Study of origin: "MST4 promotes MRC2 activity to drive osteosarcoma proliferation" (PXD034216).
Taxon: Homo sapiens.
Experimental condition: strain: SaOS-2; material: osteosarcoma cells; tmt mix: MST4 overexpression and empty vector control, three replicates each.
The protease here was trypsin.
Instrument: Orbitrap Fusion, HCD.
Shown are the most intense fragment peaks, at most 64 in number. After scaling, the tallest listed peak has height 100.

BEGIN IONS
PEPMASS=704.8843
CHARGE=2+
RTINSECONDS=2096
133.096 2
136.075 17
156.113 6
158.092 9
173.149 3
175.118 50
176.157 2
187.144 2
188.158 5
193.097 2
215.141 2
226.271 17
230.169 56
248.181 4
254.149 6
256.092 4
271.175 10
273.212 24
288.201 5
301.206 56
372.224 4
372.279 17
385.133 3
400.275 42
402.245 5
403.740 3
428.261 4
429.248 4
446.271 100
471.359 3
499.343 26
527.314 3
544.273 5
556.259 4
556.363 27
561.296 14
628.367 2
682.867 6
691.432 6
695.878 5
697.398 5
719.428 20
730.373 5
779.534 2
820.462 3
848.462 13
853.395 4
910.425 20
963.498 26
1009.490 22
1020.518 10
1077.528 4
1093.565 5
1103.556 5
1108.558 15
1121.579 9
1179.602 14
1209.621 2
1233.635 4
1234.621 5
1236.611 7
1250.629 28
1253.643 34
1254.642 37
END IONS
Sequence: [+229.1629]-AVVGYEDGTIR [0.99]
Mods: a TMT 6/10/11-plex tag on the N-terminus; Monoisotopic mass: 1407.7561 Da; Intensity explained: 71%; Cleavages seen: 10 of 10; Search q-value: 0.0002; Protein match: Angio-associated migratory cell protein (AAMP, Q13685); Position in protein: 230-240; Species: Homo sapiens; Neutral mass: 1407.754 Da
Annotation: 175.118 -> y1 +R; 288.201 -> y2 +I; 446.271 -> y4 +GT; 561.296 -> y5 +D; 853.395 -> y7 +YE; 910.425 -> y8 +G; 1009.490 -> y9 +V; 1108.558 -> y10 +V; 301.206 -> b1 +[+229.1629]-A; 400.275 -> b2 +V; 499.343 -> b3 +V; 556.363 -> b4 +G; 719.428 -> b5 +Y; 848.462 -> b6 +E; 963.498 -> b7 +D; 1020.518 -> b8 +G; 158.092 -> y1-NH3; 271.175 -> y2-NH3; 372.224 -> y3-NH3; 428.261 -> y4-H2O; 429.248 -> y4-NH3; 544.273 -> y5-NH3; 1103.556 -> b9-H2O; 273.212 -> a1; 372.279 -> a2; 691.432 -> a5; 695.878 -> precursor-H2O²⁺; 136.075 -> immonium Y; 230.169 -> cleaved tag